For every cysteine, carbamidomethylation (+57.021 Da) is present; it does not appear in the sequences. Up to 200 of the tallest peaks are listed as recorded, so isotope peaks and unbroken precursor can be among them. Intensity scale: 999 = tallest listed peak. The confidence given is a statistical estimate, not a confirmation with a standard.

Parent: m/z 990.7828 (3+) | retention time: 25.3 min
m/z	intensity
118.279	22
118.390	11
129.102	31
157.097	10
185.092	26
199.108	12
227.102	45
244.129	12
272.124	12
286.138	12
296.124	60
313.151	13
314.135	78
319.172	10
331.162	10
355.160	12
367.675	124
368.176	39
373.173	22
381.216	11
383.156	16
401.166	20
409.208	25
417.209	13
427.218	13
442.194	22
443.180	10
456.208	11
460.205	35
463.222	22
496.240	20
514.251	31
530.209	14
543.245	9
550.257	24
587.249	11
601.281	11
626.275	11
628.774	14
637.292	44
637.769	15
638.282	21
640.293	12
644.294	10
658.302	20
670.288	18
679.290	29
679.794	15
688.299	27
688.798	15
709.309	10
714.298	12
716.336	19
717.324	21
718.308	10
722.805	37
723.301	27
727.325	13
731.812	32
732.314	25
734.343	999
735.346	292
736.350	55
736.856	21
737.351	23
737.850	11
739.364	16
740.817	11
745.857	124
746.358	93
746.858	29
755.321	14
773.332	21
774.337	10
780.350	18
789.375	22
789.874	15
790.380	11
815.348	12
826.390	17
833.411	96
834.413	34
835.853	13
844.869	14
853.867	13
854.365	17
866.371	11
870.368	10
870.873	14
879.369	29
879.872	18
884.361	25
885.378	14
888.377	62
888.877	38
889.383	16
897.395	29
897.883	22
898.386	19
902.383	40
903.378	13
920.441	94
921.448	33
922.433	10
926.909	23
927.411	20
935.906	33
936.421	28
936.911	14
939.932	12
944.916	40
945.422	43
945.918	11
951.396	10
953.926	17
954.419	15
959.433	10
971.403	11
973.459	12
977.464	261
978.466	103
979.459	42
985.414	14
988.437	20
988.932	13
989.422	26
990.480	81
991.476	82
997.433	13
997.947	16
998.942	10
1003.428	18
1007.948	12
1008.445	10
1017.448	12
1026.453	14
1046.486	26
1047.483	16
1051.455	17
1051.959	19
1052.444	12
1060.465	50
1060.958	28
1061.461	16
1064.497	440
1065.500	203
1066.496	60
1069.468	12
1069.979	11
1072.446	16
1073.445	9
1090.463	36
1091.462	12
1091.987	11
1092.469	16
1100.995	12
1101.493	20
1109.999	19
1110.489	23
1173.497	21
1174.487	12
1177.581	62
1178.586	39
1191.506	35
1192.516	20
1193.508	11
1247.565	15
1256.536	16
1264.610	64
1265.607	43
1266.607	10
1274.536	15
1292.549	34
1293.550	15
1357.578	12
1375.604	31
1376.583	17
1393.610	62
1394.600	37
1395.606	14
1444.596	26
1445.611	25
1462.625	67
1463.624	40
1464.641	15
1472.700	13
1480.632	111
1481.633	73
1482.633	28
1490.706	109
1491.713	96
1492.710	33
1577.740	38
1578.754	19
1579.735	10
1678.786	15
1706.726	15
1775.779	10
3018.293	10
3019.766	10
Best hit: EDKSPSEESTTTTSPESISGSVPSSGSSGR
Assignment confidence: secure
Elemental formula: C117H192N34O56
Calculated mass: 2969.3221 Da
Share of listed intensity explained: 78%
Bond coverage: 21 of 29
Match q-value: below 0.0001
Peaks accounted for: y8 = 734.343; y12 = 1064.497; y8 M+1 = 735.346; y11 = 977.464; y12 M+1 = 1065.500; y16^2 = 745.857; y8^2 = 367.675; b14 = 1480.632; y16 = 1490.706; y11 M+1 = 978.466; y9 = 833.411; y16 M+1 = 1491.713; y10 = 920.441; y16^2 M+1 = 746.358; b6-NH3^2 = 314.135; b14 M+1 = 1481.633; b14-H2O = 1462.625; y14 = 1264.610; b13 = 1393.610; b17-H2O^2 = 888.377; y13 = 1177.581; y12 M+2 = 1066.496; y8 M+2 = 736.350; b21-H2O^2 = 1060.465; internal-PE = 227.102; y7 = 637.292; y14 M+1 = 1265.607; b18-H2O^2 M+1 = 945.422; b18-H2O^2 = 944.916; b14-H2O M+1 = 1463.624; b8 = 902.383; y13 M+1 = 1178.586; y8^2 M+1 = 368.176; y17 = 1577.740; b17-H2O^2 M+1 = 888.877; b10 = 1090.463; b4 = 460.205; b11 = 1191.506; b12 = 1292.549; y9 M+1 = 834.413; y10 M+1 = 921.448; y16 M+2 = 1492.710; b14-H2O^2 = 731.812; internal-PESIS = 514.251; y16^2 M+2 = 746.858; b21-H2O^2 M+1 = 1060.958; b14 M+2 = 1482.633; b13-H2O^2 = 688.299; internal-SP = 185.092; y12-H2O = 1046.486; b14-H2O^2 M+1 = 732.314; b8-H2O = 884.361; y6 = 550.257; y8 M+3 = 737.351; b3 = 373.173; y17^2 = 789.375; y5 = 463.222; b4-H2O = 442.194; b11-H2O = 1173.497; y8-NH3 = 717.324; b7 = 773.332; b19-H2O^2 = 988.437; b11 M+1 = 1192.516; internal-SPSE = 401.166; y8-H2O = 716.336; y17 M+1 = 1578.754; b22-H2O^2 = 1109.999; b18^2 = 953.926; b16^2 M+1 = 854.365; b13-NH3 = 1376.583; b10-H2O = 1072.446; y12-H2O M+1 = 1047.483; b21-H2O^2 M+2 = 1061.461; b17-H2O^2 M+2 = 889.383; b10 M+2 = 1092.469; b12-H2O = 1274.536; y17^2 M+1 = 789.874; y18 = 1678.786; b12 M+1 = 1293.550; b16 = 1706.726; b13-H2O^2 M+1 = 688.798; b12-H2O^2 = 637.769; internal-PSEES = 530.209; b16-H2O^2 = 844.869; b7-H2O = 755.321; b19^2 = 997.433; b19-H2O^2 M+1 = 988.932; b16^2 = 853.867; y9^2 = 417.209; internal-PESI = 427.218; y16-H2O = 1472.700; internal-DKS-H2O = 313.151; b10 M+1 = 1091.462; internal-TSP = 286.138; internal-SPS = 272.124; b21^2 = 1069.468; b3-H2O = 355.160; b20-NH3^2 = 1017.448; internal-DK = 244.129; internal-PE-CO = 199.108; b14^2 = 740.817; b9-H2O = 971.403; b6-H2O = 626.275; y17^2 M+2 = 790.380; b11-H2O^2 = 587.249; b18-H2O^2 M+2 = 945.918; b7 M+1 = 774.337; internal-DKS = 331.162; internal-SP-CO = 157.097; y3 = 319.172; b6 = 644.294; b4-NH3 = 443.180; y14 M+2 = 1266.607; b10-H2O M+1 = 1073.445

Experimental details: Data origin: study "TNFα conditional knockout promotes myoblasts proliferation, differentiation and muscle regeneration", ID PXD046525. The sample is from Mus musculus. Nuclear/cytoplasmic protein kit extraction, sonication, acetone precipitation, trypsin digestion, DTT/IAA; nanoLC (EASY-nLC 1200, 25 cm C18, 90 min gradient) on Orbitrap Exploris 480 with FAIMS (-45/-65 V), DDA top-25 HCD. Experimental condition: material: primary myoblasts; genotype: floxed control (Tnf flox); time: 2 days differentiation; extract: cytoplasmic protein fraction. For digestion, trypsin was used. Setup: Orbitrap Exploris 480, HCD.